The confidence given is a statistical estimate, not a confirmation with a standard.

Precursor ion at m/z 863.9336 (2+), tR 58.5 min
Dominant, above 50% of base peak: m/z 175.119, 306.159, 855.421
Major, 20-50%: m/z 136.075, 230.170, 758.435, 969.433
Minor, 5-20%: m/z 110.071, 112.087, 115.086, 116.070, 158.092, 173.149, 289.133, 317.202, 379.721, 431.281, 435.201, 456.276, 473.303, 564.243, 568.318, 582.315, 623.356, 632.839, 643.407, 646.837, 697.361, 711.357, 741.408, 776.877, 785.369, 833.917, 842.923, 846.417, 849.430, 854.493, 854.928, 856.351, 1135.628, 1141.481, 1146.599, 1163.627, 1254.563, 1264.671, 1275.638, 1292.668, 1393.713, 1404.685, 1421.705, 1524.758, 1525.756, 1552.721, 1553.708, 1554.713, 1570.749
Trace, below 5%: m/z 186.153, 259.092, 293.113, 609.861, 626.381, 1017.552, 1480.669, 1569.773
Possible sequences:
- (tmt)-SRLGDLYEEEMR (prob. 99%)
Backbone bonds with an ion: 10 of 11
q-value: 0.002
Source protein: Vimentin (VIM, P08670)
Species: Homo sapiens
Ions assigned: Imm-R-NH3 = 112.087 | Imm-Y = 136.075 | y1-NH3 = 158.092 | y1 = 175.119 | intact tag = 230.170 | int EE = 259.092 | y2-NH3 = 289.133 | int YE = 293.113 | y2 = 306.159 | b1 = 317.202 | y3 = 435.201 | b2-NH3 = 456.276 | b2 = 473.303 | y4 = 564.243 | b8^2+ = 582.315 | b4-NH3 = 626.381 | b4 = 643.407 | b9^2+ = 646.837 | b10^2+ = 711.357 | b5-NH3 = 741.408 | b5 = 758.435 | b11^2+ = 776.877 | b6-NH3 = 854.493 | p-H2O^2+ = 854.928 | p-NH3^2+ = 855.421 | y6 = 856.351 | y7 = 969.433 | b7-NH3 = 1017.552 | a8 = 1135.628 | y9 = 1141.481 | b8-NH3 = 1146.599 | b8 = 1163.627 | y10 = 1254.563 | a9 = 1264.671 | b9-NH3 = 1275.638 | b9 = 1292.668 | a10 = 1393.713 | b10-NH3 = 1404.685 | b10 = 1421.705

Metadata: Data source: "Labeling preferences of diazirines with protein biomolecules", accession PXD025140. Sample species: Homo sapiens. Sample details: strain: SK-N-SH; material: cells; extract: streptavidin enrichment of probe-labelled proteins, tryptic peptides; fraction: fraction 2. The enzyme used for digestion was trypsin. Fragment spectra were generated by HCD and measured on Orbitrap Fusion.